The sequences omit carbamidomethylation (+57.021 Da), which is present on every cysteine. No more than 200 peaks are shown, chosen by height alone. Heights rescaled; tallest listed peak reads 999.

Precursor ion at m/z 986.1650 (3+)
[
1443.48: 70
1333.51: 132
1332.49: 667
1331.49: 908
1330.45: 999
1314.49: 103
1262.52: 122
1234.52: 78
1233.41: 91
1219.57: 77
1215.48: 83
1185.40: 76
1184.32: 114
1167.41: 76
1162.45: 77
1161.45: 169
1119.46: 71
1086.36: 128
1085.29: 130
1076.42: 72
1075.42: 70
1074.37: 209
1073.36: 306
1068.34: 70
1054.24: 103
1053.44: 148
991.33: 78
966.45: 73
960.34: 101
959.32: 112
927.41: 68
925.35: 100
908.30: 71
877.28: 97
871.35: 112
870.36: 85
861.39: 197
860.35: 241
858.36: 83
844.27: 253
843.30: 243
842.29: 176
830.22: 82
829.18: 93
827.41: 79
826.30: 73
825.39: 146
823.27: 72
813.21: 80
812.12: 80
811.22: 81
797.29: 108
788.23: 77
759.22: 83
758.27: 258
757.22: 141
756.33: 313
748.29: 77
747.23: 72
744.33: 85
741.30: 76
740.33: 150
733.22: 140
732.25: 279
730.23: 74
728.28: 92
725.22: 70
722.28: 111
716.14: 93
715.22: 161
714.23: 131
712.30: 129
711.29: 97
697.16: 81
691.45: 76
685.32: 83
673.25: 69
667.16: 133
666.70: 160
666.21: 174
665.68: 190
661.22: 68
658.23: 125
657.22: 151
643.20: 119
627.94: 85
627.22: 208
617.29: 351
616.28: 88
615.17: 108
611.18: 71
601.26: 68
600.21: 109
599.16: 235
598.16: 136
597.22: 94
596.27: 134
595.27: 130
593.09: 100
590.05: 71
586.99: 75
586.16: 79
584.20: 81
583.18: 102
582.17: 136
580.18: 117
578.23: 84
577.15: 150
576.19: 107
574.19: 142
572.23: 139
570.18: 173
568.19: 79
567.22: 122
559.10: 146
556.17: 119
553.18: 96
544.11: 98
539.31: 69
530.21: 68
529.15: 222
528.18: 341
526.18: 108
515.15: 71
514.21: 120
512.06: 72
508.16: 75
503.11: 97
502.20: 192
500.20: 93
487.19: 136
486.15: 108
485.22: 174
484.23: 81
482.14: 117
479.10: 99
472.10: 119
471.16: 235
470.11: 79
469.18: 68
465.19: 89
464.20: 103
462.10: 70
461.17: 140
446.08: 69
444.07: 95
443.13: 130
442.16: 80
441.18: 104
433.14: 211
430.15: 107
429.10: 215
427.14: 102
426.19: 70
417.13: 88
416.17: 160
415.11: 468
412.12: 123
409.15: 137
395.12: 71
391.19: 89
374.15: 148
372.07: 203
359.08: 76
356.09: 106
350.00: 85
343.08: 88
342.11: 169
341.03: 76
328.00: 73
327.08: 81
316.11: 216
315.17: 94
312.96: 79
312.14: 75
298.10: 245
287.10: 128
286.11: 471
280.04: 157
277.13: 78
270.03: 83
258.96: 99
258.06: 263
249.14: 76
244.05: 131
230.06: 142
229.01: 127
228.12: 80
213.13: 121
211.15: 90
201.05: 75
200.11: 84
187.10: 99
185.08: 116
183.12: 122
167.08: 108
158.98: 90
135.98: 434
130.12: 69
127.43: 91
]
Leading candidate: VWELVEPLSPSLYLPCNVQDDQQVK, high, 99%
Chemical formula: C133H206N32O42S; Theoretical neutral mass: 2955.4688 Da; Precursor mass error: +1.5 ppm; Explained intensity: 31%; Bonds covered: 17 of 24; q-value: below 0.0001; From protein: Enoyl-[acyl-carrier-protein] reductase [NADH] (fabI, Q93DR0); Species: Trichodesmium erythraeum; Residues the ladder does not order: V1-W2, P7-L8, P10-Y13, Q23-K25
Assignments:
ion	m/z
y(3)	374.15
y(4)	502.20
y(5)	617.29
y(6)	732.25
y(7)	860.35
y(8)	959.32
y(9)	1073.36
y(10)	1233.41
y(11)	1330.45
y(12)++	722.28
b(2)	286.11
b(3)	415.11
b(4)	528.18
b(5)	627.22
b(6)	756.33
b(8)	966.45
b(9)	1053.44
y(2)-H2O	228.12
y(4)-NH3	485.22
y(6)-NH3	715.22
y(7)-H2O	842.29
y(7)-NH3	843.30
b(13)-H2O++	748.29
a(2)	258.06
y(10)-H2O or y(21)++	1215.48
immonium Y	135.98
immonium W	158.98
b(3) M+1	416.17
y(6)-NH3 M+1	716.14
y(6) M+1	733.22
b(6) M+1	757.22
b(9) M+1	1054.24
y(9) M+1	1074.37
y(10) M+1	1234.52
y(11) M+1	1331.49

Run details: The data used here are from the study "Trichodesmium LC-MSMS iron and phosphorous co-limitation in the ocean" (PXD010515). The sample was sourced from Trichodesmium erythraeum IMS101. Sample details: strain: IMS101. Digestion protease: trypsin. Instrument used: Orbitrap Fusion. Fragment tolerance: 0.5 m/z.